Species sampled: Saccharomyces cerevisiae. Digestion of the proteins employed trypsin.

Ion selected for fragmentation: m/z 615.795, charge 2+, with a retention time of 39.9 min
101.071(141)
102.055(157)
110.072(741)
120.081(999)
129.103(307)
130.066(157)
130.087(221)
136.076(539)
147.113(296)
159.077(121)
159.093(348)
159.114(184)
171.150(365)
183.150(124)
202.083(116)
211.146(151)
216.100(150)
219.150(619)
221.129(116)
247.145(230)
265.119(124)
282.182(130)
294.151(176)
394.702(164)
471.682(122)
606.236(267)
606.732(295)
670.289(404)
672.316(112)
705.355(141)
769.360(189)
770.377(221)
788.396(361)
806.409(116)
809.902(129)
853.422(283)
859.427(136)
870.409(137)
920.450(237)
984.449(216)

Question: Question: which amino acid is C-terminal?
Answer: That is lysine (K).

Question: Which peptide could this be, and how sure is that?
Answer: VFNTVFNDM(ox)K
Match confidence: 99%

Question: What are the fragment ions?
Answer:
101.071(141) ?
102.055(157) ?
110.072(741) ?
120.081(999) Imm-F
129.103(307) y1-H2O
130.066(157) ?
130.087(221) y1-NH3
136.076(539) ?
147.113(296) y1
159.077(121) ?
159.093(348) ?
159.114(184) ?
171.150(365) ?
183.150(124) ?
202.083(116) ?
211.146(151) ?
216.100(150) ?
219.150(619) a2
221.129(116) ?
247.145(230) b2
265.119(124) ?
282.182(130) ?
294.151(176) y2
394.702(164) ?
471.682(122) ?
606.236(267) ?
606.732(295) ?
670.289(404) y5
672.316(112) ?
705.355(141) y6-CH4SO
769.360(189) y6
770.377(221) ?
788.396(361) ?
806.409(116) y7-CH4SO
809.902(129) ?
853.422(283) ?
859.427(136) ?
870.409(137) y7
920.450(237) y8-CH4SO
984.449(216) y8